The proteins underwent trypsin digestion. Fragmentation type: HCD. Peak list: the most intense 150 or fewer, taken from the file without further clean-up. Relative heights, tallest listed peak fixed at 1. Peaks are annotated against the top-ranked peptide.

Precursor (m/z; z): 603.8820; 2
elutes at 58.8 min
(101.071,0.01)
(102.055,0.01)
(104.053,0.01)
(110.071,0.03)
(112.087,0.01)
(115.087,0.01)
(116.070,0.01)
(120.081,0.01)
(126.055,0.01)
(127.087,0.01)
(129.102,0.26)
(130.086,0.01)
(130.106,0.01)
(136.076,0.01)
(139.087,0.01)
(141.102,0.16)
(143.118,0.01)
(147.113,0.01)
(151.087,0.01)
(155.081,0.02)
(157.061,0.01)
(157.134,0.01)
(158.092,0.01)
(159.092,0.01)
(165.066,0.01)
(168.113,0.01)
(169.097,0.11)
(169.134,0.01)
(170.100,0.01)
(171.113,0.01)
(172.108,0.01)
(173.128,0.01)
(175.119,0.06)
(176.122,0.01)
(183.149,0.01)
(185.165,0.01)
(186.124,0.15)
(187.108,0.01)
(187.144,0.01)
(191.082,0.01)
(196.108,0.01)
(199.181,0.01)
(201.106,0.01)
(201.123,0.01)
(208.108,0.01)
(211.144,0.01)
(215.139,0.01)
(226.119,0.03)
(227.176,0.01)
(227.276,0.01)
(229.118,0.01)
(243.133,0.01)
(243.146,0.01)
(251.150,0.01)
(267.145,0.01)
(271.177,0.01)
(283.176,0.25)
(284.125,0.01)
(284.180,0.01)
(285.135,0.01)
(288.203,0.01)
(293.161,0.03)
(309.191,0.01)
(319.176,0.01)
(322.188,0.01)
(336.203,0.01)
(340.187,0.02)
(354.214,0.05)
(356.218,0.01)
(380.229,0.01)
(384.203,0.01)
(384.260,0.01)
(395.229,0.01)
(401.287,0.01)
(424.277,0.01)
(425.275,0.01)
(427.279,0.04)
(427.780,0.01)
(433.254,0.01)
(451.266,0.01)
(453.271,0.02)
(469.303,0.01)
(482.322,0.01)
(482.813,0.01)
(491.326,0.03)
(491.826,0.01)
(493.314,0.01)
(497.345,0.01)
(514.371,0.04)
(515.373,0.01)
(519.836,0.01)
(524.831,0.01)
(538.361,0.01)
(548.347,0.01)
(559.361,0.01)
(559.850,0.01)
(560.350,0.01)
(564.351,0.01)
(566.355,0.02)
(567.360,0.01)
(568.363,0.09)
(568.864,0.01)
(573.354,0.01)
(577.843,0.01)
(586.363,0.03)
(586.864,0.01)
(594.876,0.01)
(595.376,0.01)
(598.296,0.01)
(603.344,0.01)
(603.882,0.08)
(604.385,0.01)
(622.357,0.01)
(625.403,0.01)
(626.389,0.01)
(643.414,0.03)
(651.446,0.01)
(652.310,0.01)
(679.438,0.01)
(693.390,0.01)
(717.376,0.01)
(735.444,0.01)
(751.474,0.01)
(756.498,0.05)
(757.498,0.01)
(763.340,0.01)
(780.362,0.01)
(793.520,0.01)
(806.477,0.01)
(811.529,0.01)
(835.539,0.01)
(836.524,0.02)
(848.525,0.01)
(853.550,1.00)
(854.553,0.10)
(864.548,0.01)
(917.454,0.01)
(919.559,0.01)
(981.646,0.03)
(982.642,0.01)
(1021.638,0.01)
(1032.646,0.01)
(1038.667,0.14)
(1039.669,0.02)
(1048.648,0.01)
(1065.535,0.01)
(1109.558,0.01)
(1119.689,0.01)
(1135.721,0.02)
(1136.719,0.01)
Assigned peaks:
* 175.119 = y1+
* 288.203 = y2+
* 401.287 = y3+
* 514.371 = y4+
* 643.414 = y5+
* 756.498 = y6+
* 853.550 = y7+
* 427.279 = y7++
* 981.646 = y8+
* 491.326 = y8++
* 1038.667 = y9+
* 519.836 = y9++
* 1135.721 = y10+
* 568.363 = y10++
* 169.097 = b2+
* 226.119 = b3+
* 354.214 = b4+
* 451.266 = b5+
* 564.351 = b6+
* 693.390 = b7+
* 806.477 = b8+
* 919.559 = b9+
* 1032.646 = b10+
* 158.092 = y1-NH3+
* 271.177 = y2-NH3+
* 384.260 = y3-NH3+
* 497.345 = y4-NH3+
* 625.403 = y5-H2O+
* 626.389 = y5-NH3+
* 835.539 = y7-H2O+
* 836.524 = y7-NH3+
* 482.322 = y8-H2O++
* 482.813 = y8-NH3++
* 1021.638 = y9-NH3+
* 559.361 = y10-H2O++
* 559.850 = y10-NH3++
* 151.087 = b2-H2O+
* 208.108 = b3-H2O+
* 336.203 = b4-H2O+
* 433.254 = b5-H2O+
* 395.229 = b8-NH3++
* 141.102 = a2+
* 594.876 = p-H2O++
* 603.882 = p++
* 127.087 = int. PG-CO
* 155.081 = int. PG
* 183.149 = int. PL-CO
* 186.124 = int. GK
* 199.181 = int. LL-CO
* 211.144 = int. PL
* 215.139 = int. LE-CO
* 227.176 = int. LL
* 243.133 = int. LE
* 283.176 = int. PGK
* 340.187 = int. PLE
* 356.218 = int. LEL
* 380.229 = int. PGKP
* 453.271 = int. PLEL
* 469.303 = int. LELL
* 493.314 = int. PGKPL
* 566.355 = int. PLELL
* 622.357 = int. PGKPLE
* 679.438 = int. PLELLL
* 102.055 = imm E
* 112.087 = imm R-NH3
* 170.100 = b2+ isotope
* 176.122 = y1+ isotope
* 284.180 = int. PGK isotope
* 427.780 = y7++ isotope
* 491.826 = y8++ isotope
* 515.373 = y4+ isotope
* 567.360 = int. PLELL isotope
* 568.864 = y10++ isotope
* 595.376 = p-H2O++ isotope
* 604.385 = p++ isotope
* 757.498 = y6+ isotope
* 854.553 = y7+ isotope
* 982.642 = y8+ isotope
* 1039.669 = y9+ isotope
* 1136.719 = y10+ isotope
Peptide: APGKPLELLLR
Confidence in the match: 99%
Close rivals: none
Elemental formula: C56H99N15O14
Calculated mass: 1205.7496 Da
Error: -0.1 ppm
Matched intensity: 82%
Bonds covered: 10 of 10
Neutral mass: 1205.749 Da